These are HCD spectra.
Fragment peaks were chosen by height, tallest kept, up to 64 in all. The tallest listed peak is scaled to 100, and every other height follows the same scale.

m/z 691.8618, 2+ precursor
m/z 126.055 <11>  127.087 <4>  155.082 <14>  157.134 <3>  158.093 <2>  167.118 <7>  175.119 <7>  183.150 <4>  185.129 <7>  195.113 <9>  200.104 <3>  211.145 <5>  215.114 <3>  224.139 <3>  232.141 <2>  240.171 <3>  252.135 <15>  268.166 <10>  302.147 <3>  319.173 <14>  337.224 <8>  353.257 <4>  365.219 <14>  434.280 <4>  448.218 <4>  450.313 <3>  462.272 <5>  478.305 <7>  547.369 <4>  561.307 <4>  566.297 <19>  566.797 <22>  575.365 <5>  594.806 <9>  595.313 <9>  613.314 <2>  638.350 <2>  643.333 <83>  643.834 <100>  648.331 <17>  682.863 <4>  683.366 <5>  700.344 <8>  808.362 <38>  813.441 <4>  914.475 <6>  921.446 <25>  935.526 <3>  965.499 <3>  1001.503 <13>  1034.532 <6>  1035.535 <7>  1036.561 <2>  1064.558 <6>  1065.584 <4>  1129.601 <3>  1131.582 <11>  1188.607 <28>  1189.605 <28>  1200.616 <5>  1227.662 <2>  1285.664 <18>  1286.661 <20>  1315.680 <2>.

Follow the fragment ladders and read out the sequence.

Given a precursor m/z of 691.8618 and a charge of 2+, the neutral mass equals 1381.709 Da.

y ladder, read from the C-terminal end, beginning with water plus a proton (19.018):
y1 175.119: +156.101 = R
y2 232.141: +57.022 = G
y3 319.173: +87.032 = S
y4 448.218: +129.045 = E
y6 648.331: +200.113 = a gap (could be L/I + S, or T + V, in either order)
y7 808.362: +160.031 = C(+57.02)
y8 921.446: +113.084 = L/I
y9 1034.532: +113.086 = L/I
y10 1131.582: +97.050 = P
y11 1188.607: +57.025 = G
y12 1285.664: +97.057 = P
From the final y ion to the whole peptide (MH+): 97.05 = P

Starting from a proton (1.007), the b series reads from the N-terminus:
b2 195.113: +194.106 = perhaps P + P
b3 252.135: +57.022 = G
b5 462.272: +210.137 = a gap (could be L/I + P, in either order)

These steps get as far as PPGPLLC[+57.0215]<gap 200.113>ESGR, leaving the gaps open. Each L may be isoleucine.

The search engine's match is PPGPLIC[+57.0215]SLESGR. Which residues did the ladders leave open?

SL accounts for the 200.113 gap (calc. 200.116).
Whole peptide: calculated 1381.702 Da, measured 1381.709.

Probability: 99%
Ion assignments: internal-PG-CO 127.09, internal-PG 155.08, y1-NH3 158.09, a2 167.12, y1 175.12, internal-PL-CO 183.15, b2 195.11, internal-PL 211.15, y2-NH3 215.11, a3 224.14, y2 232.14, b3 252.14, internal-GPL 268.17, y3-NH3 302.15, y3 319.17, internal-PGPL 365.22, a5 434.28, y4 448.22, b5 462.27, internal-PGPLI 478.31, y10++ 566.30, y10++ 13C 566.80, y11++ 594.81, y11++ 13C 595.31, y12++ 643.33, y12++ 13C 643.83, y6 648.33, y7 808.36, y8 921.45, y9 1034.53, y9 13C 1035.54, y10 1131.58, y11 1188.61, y11 13C 1189.61, y12 1285.66, y12 13C 1286.66